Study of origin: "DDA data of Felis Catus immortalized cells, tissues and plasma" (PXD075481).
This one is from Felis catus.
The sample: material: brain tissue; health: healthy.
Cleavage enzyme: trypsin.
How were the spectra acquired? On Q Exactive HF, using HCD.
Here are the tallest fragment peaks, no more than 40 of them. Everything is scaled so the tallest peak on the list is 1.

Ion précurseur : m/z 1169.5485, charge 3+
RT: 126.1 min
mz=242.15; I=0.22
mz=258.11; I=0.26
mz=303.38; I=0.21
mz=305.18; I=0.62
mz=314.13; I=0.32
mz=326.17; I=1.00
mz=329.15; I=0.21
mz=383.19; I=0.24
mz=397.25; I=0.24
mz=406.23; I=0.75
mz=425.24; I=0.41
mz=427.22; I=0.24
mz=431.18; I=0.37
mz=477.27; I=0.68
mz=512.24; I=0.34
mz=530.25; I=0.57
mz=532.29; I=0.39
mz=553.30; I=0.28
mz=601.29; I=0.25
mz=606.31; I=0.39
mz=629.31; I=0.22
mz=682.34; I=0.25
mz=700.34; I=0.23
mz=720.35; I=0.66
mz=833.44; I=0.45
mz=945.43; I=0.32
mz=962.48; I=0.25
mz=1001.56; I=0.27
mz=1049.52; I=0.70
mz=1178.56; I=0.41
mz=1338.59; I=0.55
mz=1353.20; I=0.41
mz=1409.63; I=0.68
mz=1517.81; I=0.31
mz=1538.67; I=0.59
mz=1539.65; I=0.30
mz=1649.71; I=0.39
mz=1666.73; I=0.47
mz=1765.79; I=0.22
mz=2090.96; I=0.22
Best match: VTEEAVANMAEGLTPDLVQEAC[+57.0215]ESELNEATGTK (99%)
Mods: carbamidomethylation on C22
Elemental formula: C144H236N38O59S2
Bonds covered: 18 of 32
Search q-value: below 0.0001
Organism: Felis catus
Assignments:
mz=242.15; I=0.22; assignment=int AVA
mz=258.11; I=0.26; assignment=int QE
mz=303.38; I=0.21; assignment=unknown
mz=305.18; I=0.62; assignment=y3+
mz=314.13; I=0.32; assignment=int TPD
mz=326.17; I=1.00; assignment=int PDL
mz=329.15; I=0.21; assignment=int QEA
mz=383.19; I=0.24; assignment=unknown
mz=397.25; I=0.24; assignment=unknown
mz=406.23; I=0.75; assignment=y4+
mz=425.24; I=0.41; assignment=int PDLV
mz=427.22; I=0.24; assignment=int LTPD
mz=431.18; I=0.37; assignment=int TEEA
mz=477.27; I=0.68; assignment=y5+
mz=512.24; I=0.34; assignment=b5-H2O+
mz=530.25; I=0.57; assignment=b5+
mz=532.29; I=0.39; assignment=unknown
mz=553.30; I=0.28; assignment=int PDLVQ
mz=601.29; I=0.25; assignment=unknown
mz=606.31; I=0.39; assignment=y6+
mz=629.31; I=0.22; assignment=b6+
mz=682.34; I=0.25; assignment=b7-H2O+
mz=700.34; I=0.23; assignment=unknown
mz=720.35; I=0.66; assignment=y7+
mz=833.44; I=0.45; assignment=y8+
mz=945.43; I=0.32; assignment=b9+
mz=962.48; I=0.25; assignment=y9+
mz=1001.56; I=0.27; assignment=unknown
mz=1049.52; I=0.70; assignment=y10+
mz=1178.56; I=0.41; assignment=y11+
mz=1338.59; I=0.55; assignment=y12+
mz=1353.20; I=0.41; assignment=unknown
mz=1409.63; I=0.68; assignment=y13+
mz=1517.81; I=0.31; assignment=unknown
mz=1538.67; I=0.59; assignment=y14+
mz=1539.65; I=0.30; assignment=unknown
mz=1649.71; I=0.39; assignment=y15-NH3+
mz=1666.73; I=0.47; assignment=y15+
mz=1765.79; I=0.22; assignment=y16+
mz=2090.96; I=0.22; assignment=y19+